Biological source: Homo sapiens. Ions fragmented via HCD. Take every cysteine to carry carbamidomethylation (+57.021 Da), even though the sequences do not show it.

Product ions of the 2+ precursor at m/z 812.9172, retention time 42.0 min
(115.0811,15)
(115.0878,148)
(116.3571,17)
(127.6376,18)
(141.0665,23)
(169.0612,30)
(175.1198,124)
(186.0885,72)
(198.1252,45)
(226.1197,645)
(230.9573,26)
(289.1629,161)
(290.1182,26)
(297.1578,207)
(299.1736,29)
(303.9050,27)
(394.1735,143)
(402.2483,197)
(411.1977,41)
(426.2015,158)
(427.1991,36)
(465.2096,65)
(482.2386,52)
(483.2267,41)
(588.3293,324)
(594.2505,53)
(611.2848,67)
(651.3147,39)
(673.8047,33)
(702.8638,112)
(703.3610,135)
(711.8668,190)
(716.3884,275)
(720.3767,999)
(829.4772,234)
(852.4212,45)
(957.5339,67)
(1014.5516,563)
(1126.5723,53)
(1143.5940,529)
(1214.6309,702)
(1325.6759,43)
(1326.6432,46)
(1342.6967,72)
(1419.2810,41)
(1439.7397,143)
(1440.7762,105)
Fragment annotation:
  169.0612 b2-NH3
  175.1198 y1
  186.0885 b2
  198.1252 internal PQ-CO
  226.1197 internal PQ
  289.1629 y2
  297.1578 internal PQA
  299.1736 internal GQL
  394.1735 b4-NH3
  402.2483 y3
  411.1977 b4
  426.2015 internal PQAE
  465.2096 b5-NH3
  482.2386 b5
  588.3293 y4
  594.2505 b6-NH3
  611.2848 b6
  711.8668 y12-NH3++
  716.3884 y5
  720.3767 y12++
  829.4772 y6
  957.5339 y7
  1014.5516 y8
  1126.5723 y9-NH3
  1143.5940 y9
  1214.6309 y10
  1325.6759 y11-NH3
  1342.6967 y11
  1439.7397 y12
First choice: ANPQAEGQLQWLNR
Assignment confidence: confident, 99%
Other contenders: n/a
PTMs: none
Monoisotopic mass: 1623.8118 Da
Precursor mass error: +5.0 ppm
Cleavages seen: 12 of 13
Residues whose order the peaks leave open: A1-N2